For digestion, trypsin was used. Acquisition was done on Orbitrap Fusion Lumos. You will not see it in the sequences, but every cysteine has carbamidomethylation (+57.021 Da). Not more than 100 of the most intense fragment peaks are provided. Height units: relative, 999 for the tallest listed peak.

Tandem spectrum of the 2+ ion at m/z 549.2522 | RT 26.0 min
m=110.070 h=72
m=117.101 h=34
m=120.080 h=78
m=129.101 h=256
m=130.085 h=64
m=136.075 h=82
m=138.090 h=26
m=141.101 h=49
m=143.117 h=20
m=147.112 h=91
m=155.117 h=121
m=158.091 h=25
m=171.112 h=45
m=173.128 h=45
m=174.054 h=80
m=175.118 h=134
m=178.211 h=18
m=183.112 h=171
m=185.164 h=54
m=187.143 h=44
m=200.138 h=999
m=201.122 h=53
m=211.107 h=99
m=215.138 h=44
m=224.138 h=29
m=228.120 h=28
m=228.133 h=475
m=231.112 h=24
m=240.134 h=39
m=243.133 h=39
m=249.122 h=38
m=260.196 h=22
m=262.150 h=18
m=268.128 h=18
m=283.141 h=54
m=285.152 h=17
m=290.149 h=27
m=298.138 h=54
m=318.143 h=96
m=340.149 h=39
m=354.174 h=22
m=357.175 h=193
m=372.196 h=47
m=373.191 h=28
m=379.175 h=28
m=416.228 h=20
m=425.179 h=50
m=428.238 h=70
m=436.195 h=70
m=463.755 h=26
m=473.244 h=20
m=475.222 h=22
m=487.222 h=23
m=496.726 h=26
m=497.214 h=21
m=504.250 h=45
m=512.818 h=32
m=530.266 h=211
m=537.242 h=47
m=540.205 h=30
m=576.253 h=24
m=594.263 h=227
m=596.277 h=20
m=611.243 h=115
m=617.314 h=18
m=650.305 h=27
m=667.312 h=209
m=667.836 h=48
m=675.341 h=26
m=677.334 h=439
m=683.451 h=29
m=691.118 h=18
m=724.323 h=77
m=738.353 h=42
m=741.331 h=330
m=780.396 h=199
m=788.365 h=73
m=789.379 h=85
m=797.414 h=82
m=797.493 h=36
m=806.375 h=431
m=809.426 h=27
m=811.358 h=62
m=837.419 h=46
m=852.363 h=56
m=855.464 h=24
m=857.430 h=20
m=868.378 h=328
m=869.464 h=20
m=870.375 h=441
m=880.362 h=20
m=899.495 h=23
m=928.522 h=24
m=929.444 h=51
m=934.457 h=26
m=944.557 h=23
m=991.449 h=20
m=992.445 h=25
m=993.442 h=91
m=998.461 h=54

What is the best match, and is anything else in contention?
NLEFGTGGM(ox)R (secure, 99%)

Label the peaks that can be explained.
120.080 (imm. F); 158.091 (y1-17); 175.118 (y1); 200.138 (a2); 211.107 (b2-17); 228.133 (b2); 340.149 (b3-17); 357.175 (b3); 372.196 (y4-64); 379.175 (y3); 436.195 (y4); 473.244 (y5-64); 530.266 (y6-64); 537.242 (y5); 576.253 (y6-18); 594.263 (y6); 677.334 (y7-64); 741.331 (y7); 806.375 (y8-64); 852.363 (y8-18); 870.375 (y8)

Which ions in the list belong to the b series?
b2 and b3.

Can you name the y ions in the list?
y1, y3, y4, y5, y6, y7 and y8.

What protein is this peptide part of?
Phosphoglucomutase/phosphomannomutase alpha/beta/alpha domain I (Fjoh_0112, A5FNR5), residues 45 to 54.

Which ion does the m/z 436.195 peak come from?
The annotation at m/z 436.195 is y4, which stands for the last 4 residues (GGMR), charge 1+.